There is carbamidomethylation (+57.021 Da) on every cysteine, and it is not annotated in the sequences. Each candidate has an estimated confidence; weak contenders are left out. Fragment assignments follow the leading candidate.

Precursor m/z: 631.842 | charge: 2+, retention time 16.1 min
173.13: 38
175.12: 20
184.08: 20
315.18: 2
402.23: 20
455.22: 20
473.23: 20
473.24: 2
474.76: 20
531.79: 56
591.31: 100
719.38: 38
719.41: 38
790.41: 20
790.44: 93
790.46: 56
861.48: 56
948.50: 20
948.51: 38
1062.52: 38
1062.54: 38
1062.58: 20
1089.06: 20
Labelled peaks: y1 (175.12); y5 (591.31); y6 (719.41); y7 (790.44); y8 (861.48); y9 (948.51); y9^2 (474.76); y10 (1062.54); y10^2 (531.79); b3 (315.18); b5 (473.24); b5-H2O (455.22); a2 (173.13)
Assignment: SLNSAAKTTVDR - confident, 99%
Formula: C51H91N17O20; Backbone bonds with an ion: 7 of 11; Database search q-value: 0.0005; Neutral mass: 1261.669 Da; Residues the ladder does not order: S1-L2, T8-D11

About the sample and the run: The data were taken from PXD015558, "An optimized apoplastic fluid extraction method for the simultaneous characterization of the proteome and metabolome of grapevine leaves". Source organism: Vitis vinifera. Sample conditions: material: leaf apoplastic fluid; extract: apoplastic proteins, methanol/ammonium acetate precipitated, in-gel trypsin digest. Proteolysis: trypsin. The instrument in this experiment was TripleTOF 6600.